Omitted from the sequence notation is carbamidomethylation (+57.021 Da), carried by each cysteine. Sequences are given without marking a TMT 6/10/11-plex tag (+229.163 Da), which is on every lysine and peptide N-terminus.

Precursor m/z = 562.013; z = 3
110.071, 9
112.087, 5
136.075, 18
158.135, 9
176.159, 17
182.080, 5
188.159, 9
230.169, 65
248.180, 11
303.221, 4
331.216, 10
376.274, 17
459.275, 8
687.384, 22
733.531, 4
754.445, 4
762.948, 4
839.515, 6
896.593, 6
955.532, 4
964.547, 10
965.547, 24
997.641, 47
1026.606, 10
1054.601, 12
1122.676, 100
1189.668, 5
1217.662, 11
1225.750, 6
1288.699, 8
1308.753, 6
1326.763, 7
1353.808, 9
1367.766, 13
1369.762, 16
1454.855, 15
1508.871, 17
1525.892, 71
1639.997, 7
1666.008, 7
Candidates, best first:
#1 TQLDTYKK (prob. 99%)
Calculated monoisotopic mass: 1683.0176 Da | Explained intensity: 35% | Protein: Calponin-homology (CH) domain-containing protein (NEMVEDRAFT_v1g246784, A7SQM2) | Species: Nematostella vectensis | Measured neutral mass: 1683.017 Da | Residues the ladder does not order: L3-D4
Fragment annotation: Imm-Y = 136.075, cleaved tag = 230.169, a1+ = 303.221, b1+ = 331.216, y1+ = 376.274, b2+ = 459.275, b4+ = 687.384, y2+ = 733.531, y3+ = 896.593, y4+ = 997.641, y6+ = 1225.750, b7+ = 1308.753, y7+ = 1353.808

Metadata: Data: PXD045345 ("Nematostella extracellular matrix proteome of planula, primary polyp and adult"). The sample comes from Nematostella vectensis. Recorded for this sample: material: decellularized mesoglea (extracellular matrix). Protease: trypsin. The data come from Q Exactive.